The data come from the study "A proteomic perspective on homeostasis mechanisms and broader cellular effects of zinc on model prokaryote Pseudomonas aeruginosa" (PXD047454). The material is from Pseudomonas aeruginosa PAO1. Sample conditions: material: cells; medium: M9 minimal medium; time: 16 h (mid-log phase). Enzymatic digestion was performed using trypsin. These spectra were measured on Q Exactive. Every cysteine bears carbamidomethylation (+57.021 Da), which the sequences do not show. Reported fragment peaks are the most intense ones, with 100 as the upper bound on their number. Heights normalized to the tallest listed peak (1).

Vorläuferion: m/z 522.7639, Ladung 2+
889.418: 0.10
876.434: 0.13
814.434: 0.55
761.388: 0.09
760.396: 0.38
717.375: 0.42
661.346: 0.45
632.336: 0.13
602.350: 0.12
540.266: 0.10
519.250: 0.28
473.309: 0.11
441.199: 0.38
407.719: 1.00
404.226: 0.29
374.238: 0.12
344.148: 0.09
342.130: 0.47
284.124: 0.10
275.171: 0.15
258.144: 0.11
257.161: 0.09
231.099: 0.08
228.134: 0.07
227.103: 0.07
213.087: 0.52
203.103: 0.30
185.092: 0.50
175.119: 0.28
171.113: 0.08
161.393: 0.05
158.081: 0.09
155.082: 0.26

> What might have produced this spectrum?
ETPDEVVQK [secure]

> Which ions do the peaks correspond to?
mz,ion
407.72,y7++
814.43,y7
213.09,b2-H2O
342.13,int PDE
717.38,y6
441.20,int PDEV
203.10,a2
275.17,y2
374.24,y3
602.35,y5
258.14,y2-NH3
473.31,y4
540.27,int PDEVV
257.16,y2-H2O
344.15,int DEV
231.10,b2
228.13,int VQ

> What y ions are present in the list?
y2, y3, y4, y5, y6 and y7.

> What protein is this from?
Solute-binding protein family 3/N-terminal domain-containing protein (PA5138, Q9HU46), residues 220 to 228.

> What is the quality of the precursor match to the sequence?
The m/z calculates to 522.7640, so the error is -0.2 ppm.

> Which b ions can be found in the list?
b2.